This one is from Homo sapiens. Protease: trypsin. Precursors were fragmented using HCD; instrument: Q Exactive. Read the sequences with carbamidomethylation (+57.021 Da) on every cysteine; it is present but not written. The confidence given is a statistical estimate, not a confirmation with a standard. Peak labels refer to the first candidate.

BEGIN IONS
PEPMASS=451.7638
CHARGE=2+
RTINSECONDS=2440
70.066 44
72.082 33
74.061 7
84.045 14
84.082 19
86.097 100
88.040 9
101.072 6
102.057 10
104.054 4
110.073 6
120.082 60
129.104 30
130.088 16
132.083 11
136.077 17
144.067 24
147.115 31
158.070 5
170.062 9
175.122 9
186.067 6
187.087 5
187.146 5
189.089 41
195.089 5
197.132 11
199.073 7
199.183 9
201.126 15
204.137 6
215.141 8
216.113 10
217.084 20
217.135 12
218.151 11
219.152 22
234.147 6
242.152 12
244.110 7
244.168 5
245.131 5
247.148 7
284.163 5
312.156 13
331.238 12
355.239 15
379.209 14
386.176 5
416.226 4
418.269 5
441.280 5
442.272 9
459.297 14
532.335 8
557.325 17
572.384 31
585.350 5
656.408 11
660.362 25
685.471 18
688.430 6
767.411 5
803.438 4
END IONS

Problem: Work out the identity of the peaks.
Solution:
immonium Q-NH3 84.045
immonium K-NH3 84.082
immonium L/I 86.097
immonium Q 101.072
y1-H2O 129.104
y1-NH3 130.088
y1 147.115
y2-NH3 201.126
y2 218.151
y4-H2O 441.280
y4-NH3 442.272
y4 459.297
y6 660.362

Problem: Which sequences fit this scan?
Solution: KNSNIQAK
Confidence in the match: 0.95

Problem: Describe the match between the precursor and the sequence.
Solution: Taking 451.7563 as the calculated m/z, the error equals +16.5 ppm.

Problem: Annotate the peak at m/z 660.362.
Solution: That peak, m/z 660.362, is y6: the last 6 residues (SNIQAK), charge 1+.